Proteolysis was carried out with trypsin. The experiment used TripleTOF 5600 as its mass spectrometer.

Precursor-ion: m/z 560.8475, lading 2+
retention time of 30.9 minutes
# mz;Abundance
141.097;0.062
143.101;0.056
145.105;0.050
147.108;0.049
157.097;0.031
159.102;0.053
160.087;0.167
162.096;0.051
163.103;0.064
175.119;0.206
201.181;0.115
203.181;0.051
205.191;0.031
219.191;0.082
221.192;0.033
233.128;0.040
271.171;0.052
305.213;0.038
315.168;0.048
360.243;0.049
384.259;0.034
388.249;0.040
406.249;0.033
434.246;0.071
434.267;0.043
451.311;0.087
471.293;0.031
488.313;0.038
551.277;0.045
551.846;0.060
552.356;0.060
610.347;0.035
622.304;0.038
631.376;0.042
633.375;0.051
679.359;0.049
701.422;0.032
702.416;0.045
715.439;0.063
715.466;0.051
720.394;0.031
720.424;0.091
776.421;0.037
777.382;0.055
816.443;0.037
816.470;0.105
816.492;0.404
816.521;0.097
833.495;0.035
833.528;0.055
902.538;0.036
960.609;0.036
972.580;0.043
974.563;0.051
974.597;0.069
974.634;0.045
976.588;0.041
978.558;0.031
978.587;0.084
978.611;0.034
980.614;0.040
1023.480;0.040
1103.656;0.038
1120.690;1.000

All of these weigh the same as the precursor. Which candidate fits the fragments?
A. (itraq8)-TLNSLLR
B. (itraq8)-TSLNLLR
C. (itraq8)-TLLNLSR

Answer: A
Matched b and y ion counts: 6 for A, 4 for B and 2 for C.

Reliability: secure, 98%
Identified fragments:
precursor 1120.690
y(1) 175.119
b(5)-NH3 816.470
b(4) 720.424
y(6) 715.439
precursor-H2O^2+ 551.846
y(2)-NH3 271.171
b(3) 633.375
b(4)-H2O 702.416
y(4) 488.313
b(5) 833.495
y(3)-NH3 384.259
b(1) 406.249
y(4)-NH3 471.293